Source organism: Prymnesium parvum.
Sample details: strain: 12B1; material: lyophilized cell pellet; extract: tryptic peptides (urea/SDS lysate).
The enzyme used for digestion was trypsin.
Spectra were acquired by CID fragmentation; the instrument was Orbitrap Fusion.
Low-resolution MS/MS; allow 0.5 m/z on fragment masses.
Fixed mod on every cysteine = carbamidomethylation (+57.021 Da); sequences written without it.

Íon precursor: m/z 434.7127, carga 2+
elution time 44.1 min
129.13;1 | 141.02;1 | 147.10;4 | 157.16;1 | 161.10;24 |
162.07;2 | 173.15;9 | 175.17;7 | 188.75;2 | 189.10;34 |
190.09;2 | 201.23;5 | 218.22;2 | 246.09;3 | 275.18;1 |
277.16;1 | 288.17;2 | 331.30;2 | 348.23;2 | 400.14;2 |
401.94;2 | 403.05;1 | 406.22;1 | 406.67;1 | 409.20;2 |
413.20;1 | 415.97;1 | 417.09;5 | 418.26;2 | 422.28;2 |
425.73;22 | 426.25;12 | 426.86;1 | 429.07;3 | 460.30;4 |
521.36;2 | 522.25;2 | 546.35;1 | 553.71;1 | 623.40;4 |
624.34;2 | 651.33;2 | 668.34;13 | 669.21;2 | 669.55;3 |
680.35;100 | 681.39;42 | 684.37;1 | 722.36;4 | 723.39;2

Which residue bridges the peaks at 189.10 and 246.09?
Gap: 56.99 | Match: glycine (G) | Residue mass: 57.02

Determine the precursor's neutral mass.
M = (m/z − 1.00728) × 2 = 867.411 Da.

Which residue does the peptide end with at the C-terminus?
Lysine, symbol K.

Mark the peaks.
147.10 is y1, 161.10 is a2, 189.10 is b2, 201.23 is y2-NH3, 246.09 is b3, 425.73 is p-H2O++, 460.30 is y4, 623.40 is y5, 624.34 is y5 isotope, 651.33 is b6, 680.35 is y6, 681.39 is y6 isotope, 722.36 is b7, 723.39 is b7 isotope

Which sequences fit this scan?
1. GMGYELAK | 99%

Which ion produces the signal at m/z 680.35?
Ion y6 is the peak at m/z 680.35: the last 6 residues (GYELAK), charge 1+.

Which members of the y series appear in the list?
y1, y4, y5 and y6.

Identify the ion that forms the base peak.
The peak at m/z 680.35 is y6: the last 6 residues (GYELAK), charge 1+.

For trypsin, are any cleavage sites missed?
No, none.